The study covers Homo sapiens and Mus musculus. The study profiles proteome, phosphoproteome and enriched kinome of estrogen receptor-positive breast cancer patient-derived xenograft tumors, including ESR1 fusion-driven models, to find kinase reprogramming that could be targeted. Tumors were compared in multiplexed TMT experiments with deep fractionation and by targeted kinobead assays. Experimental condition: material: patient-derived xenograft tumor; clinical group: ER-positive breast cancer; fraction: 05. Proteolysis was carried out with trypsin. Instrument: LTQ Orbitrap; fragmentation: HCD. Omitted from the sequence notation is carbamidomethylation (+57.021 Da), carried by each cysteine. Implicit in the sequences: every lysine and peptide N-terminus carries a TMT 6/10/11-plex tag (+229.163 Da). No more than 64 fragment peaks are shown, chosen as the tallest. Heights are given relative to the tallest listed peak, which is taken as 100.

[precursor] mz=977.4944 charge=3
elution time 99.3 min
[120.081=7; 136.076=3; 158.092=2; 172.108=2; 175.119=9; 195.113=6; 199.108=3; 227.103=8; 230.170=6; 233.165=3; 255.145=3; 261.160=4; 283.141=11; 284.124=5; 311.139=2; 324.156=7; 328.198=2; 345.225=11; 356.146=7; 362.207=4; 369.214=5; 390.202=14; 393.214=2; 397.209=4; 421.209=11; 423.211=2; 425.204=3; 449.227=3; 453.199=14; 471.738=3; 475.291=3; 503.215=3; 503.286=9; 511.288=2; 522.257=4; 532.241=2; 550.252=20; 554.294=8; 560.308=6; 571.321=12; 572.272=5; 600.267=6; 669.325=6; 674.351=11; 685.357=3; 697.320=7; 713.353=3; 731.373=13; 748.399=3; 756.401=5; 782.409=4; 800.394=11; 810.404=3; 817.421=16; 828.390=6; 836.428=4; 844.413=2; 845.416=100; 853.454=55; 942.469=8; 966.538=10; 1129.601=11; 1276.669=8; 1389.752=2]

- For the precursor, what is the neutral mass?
  2929.461 Da = 3 × (m/z − 1.00728).

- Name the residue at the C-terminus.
  The residue is arginine (R).

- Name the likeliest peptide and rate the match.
  CLGNGNPPPEEFLFYLPGQPEGIR
P(correct): 0.99

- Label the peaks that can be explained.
  175.119 -> y1; 345.225 -> y3; 571.321 -> y5; 756.401 -> y7; 853.454 -> y8; 966.538 -> y9; 1129.601 -> y10; 1276.669 -> y11; 1389.752 -> y12; 390.202 -> b1; 503.286 -> b2; 560.308 -> b3; 674.351 -> b4; 731.373 -> b5; 845.416 -> b6; 942.469 -> b7; 158.092 -> y1-NH3; 328.198 -> y3-NH3; 554.294 -> y5-NH3; 836.428 -> y8-NH3; 828.390 -> b6-NH3; 362.207 -> a1; 475.291 -> a2; 817.421 -> a6; 195.113 -> int(PP); 199.108 -> int(PE-CO); 227.103 -> int(PE); 233.165 -> int(FL-CO); 261.160 -> int(FL); 283.141 -> int(PGQ); 284.124 -> int(PEG); 311.139 -> int(FY); 324.156 -> int(PPE); 356.146 -> int(PEE); 397.209 -> int(PEGI); 421.209 -> int(PPPE); 453.199 -> int(PPEE); 503.215 -> int(PEEF); 550.252 -> int(PPPEE); 600.267 -> int(PPEEF); 697.320 -> int(PPPEEF); 713.353 -> int(PPEEFL); 120.081 -> Imm-F; 136.076 -> Imm-Y; 230.170 -> whole tag

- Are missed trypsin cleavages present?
  Missed cleavages: none.

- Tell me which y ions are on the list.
  y1, y3, y5, y7, y8, y9, y10, y11 and y12.

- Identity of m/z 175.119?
  The peak at m/z 175.119 comes from y1, that is, the last residue (R), charge 1+.